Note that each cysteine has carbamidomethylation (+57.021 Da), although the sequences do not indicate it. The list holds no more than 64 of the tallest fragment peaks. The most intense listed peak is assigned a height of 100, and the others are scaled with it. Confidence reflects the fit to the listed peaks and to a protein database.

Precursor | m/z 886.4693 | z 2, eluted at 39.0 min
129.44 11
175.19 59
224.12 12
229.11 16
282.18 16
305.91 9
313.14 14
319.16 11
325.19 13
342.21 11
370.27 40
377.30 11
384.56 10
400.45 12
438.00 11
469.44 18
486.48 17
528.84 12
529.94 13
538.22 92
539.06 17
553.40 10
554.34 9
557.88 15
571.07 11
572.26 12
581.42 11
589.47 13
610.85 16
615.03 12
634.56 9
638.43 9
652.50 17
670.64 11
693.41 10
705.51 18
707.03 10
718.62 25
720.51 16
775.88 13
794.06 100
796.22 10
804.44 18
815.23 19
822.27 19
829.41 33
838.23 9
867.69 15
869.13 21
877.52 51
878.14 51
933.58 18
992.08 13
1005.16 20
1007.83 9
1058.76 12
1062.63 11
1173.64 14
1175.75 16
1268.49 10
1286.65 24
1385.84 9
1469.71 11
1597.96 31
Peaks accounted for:
mz,ion
175.19,y1
589.47,y5
718.62,y6
538.22,y9++
652.50,y11++
794.06,y14++
370.27,b5
469.44,b6
1597.96,b16
1173.64,y10-NH3
1385.84,y12-NH3
877.52,precursor-H2O++
Best hit: AGGAIVIDNSRESVVER
Confidence: very strong, 99%
PTMs: none; Elemental formula: C73H126N24O27; Monoisotopic mass: 1770.9224 Da; Mass error: +0.9 ppm; Order not shown by the fragments: A1-G3, A4-I5, I7-D8, N9-R11, S13-E16

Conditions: The sample was sourced from Methylorubrum extorquens PA1. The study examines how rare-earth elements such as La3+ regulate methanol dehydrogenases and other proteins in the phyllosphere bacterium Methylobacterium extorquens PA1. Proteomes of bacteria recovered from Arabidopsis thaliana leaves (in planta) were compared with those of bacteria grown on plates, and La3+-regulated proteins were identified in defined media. Conditions of this sample: strain: PA1; material: bacterial cells; setting: in planta (Arabidopsis thaliana phyllosphere). Digestion enzyme: trypsin. Acquisition: HCD on Orbitrap Fusion. Fragment tolerance: 0.5 m/z.